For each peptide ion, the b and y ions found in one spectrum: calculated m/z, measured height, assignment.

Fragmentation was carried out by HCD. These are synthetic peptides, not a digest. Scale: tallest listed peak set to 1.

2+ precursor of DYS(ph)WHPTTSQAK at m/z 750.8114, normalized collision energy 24
(147.113 0.09) "y1"
(218.150 0.06) "y2"
(433.241 0.05) "y4"
(435.227 0.07) "y8++"
(446.096 0.04) "b3"
(528.267 0.24) "y9++"
(534.288 0.03) "y5"
(611.766 0.13) "y10++"
(635.336 0.04) "y6"
(693.298 0.51) "y11++"
(732.389 1.00) "y7"
(769.234 0.20) "b5"
(869.448 0.29) "y8"
(1055.527 0.12) "y9"
(1283.473 0.03) "b10"
(1354.510 0.04) "b11"

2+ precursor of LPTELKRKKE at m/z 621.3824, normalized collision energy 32
(211.144 0.06) "b2"
(276.155 0.07) "y2"
(441.234 0.06) "b4"
(483.808 0.05) "b8++"
(516.314 0.18) "y8++"
(547.856 0.41) "b9++"
(560.352 0.06) "y4"
(564.840 1.00) "y9++"
(688.446 0.08) "y5"
(801.531 0.10) "y6"
(930.573 0.11) "y7"
(966.609 0.06) "b8"
(1031.621 0.20) "y8"
(1128.674 0.06) "y9"

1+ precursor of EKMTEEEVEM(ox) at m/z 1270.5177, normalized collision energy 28
(295.096 0.11) "y2"
(389.185 0.10) "b3"
(619.276 0.21) "b5"
(748.318 0.30) "b6"
(877.361 0.55) "b7"
(976.429 1.00) "b8"
(1105.472 0.73) "b9"

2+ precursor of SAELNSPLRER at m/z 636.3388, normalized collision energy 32
(175.119 1.00) "y1"
(288.119 1.00) "b3"
(492.783 1.00) "y8++"
(1097.559 0.33) "b10"

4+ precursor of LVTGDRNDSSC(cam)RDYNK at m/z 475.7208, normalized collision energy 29
(147.113 0.05) "y1"
(213.160 0.09) "b2"
(261.156 0.01) "y2"
(424.219 0.04) "y3"
(515.225 0.08) "y8++"
(529.559 0.07) "y13+++"
(563.241 1.00) "y14+++"
(596.264 0.21) "y15+++"
(793.834 0.04) "y13++"
(844.358 0.02) "y14++"

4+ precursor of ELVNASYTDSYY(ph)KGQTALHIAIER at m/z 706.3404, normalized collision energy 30
(175.119 0.40) "y1"
(243.134 0.89) "b2"
(342.202 0.14) "b3"
(369.716 0.31) "y6++"
(426.259 0.16) "y7++"
(461.777 0.11) "y8++"
(488.283 0.42) "y4"
(601.367 0.44) "y5"
(604.841 0.15) "y11++"
(610.636 0.20) "y15+++"
(648.979 0.19) "y16+++"
(668.888 0.14) "y12++"
(682.661 0.45) "y17+++"
(737.016 0.61) "y18+++"
(738.426 0.37) "y6"
(766.026 1.00) "y19+++"
(789.705 0.54) "y20+++"
(827.720 0.55) "y21+++"
(851.510 0.21) "y7"
(860.742 0.27) "y22+++"
(871.935 0.18) "y14++"
(915.451 0.70) "y15++"
(972.964 0.54) "y16++"
(1023.488 0.80) "y17++"
(1105.020 0.33) "y18++"
(1148.536 0.13) "y19++"

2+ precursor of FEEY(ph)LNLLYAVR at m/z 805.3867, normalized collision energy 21
(175.119 0.43) "y1"
(274.187 0.23) "y2"
(277.118 0.32) "b2"
(345.224 0.55) "y3"
(406.161 0.08) "b3"
(508.288 1.00) "y4"
(621.372 0.61) "y5"
(649.191 0.37) "b4"
(667.331 0.76) "y10++"
(731.853 0.17) "y11++"
(734.456 0.25) "y6"
(762.275 0.23) "b5"
(848.499 0.56) "y7"
(876.318 0.20) "b6"
(961.583 0.40) "y8"
(989.402 0.37) "b7"
(1102.486 0.40) "b8"
(1204.613 0.29) "y9"
(1265.549 0.26) "b9"
(1333.655 0.34) "y10"
(1336.586 0.12) "b10"
(1435.655 0.19) "b11"

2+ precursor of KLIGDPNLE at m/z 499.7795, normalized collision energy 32
(148.060 0.43) "y1"
(242.186 0.08) "b2"
(261.145 0.20) "y2"
(312.689 0.02) "b6++"
(355.270 0.26) "b3"
(369.711 0.01) "b7++"
(412.292 0.04) "b4"
(426.253 0.02) "b8++"
(472.240 0.14) "y4"
(527.319 0.58) "b5"
(624.372 0.08) "b6"
(738.414 1.00) "b7"
(757.373 0.01) "y7"
(851.499 0.16) "b8"

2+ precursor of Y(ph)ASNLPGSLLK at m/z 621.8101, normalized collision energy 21
(147.113 0.05) "y1"
(260.197 0.04) "y2"
(315.074 0.15) "b2"
(373.281 0.02) "y3"
(402.106 0.06) "b3"
(464.777 0.04) "y9++"
(500.295 0.01) "y10++"
(516.149 0.11) "b4"
(517.334 0.04) "y5"
(614.387 1.00) "y6"
(629.233 0.55) "b5"
(726.286 0.01) "b6"
(727.471 0.14) "y7"
(841.514 0.10) "y8"
(928.546 0.23) "y9"
(983.423 0.02) "b9"
(999.583 0.02) "y10"
(1096.507 0.03) "b10"

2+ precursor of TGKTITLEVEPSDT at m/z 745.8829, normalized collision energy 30
(120.066 0.04) "y1"
(235.092 0.08) "y2"
(287.171 0.05) "b3"
(322.124 0.07) "y3"
(388.219 0.05) "b4"
(419.177 1.00) "y4"
(422.742 0.03) "b8++"
(472.277 0.02) "b9++"
(501.303 0.11) "b5"
(548.220 0.07) "y5"
(585.324 0.01) "b11++"
(602.351 0.06) "b6"
(715.435 0.10) "b7"
(776.331 0.01) "y7"
(844.477 0.12) "b8"
(943.546 0.11) "b9"
(1072.589 0.21) "b10"

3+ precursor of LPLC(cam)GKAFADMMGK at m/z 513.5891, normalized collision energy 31
(147.113 0.12) "y1"
(204.134 0.24) "y2"
(211.144 0.29) "b2"
(324.228 0.02) "b3"
(335.175 0.12) "y3"
(400.177 0.03) "y7++"
(466.215 0.22) "y4"
(484.259 0.02) "b4"
(499.744 0.03) "y9++"
(528.254 0.09) "y10++"
(537.276 0.03) "b10++"
(581.242 0.17) "y5"
(602.796 0.02) "b11++"
(608.270 0.79) "y11++"
(652.279 0.26) "y6"
(664.812 0.67) "y12++"
(669.375 0.03) "b6"
(713.338 1.00) "y13++"
(740.412 0.02) "b7"
(799.348 0.17) "y7"
(870.385 0.19) "y8"
(998.480 0.02) "y9"
(1055.501 0.12) "y10"
(1215.532 0.07) "y11"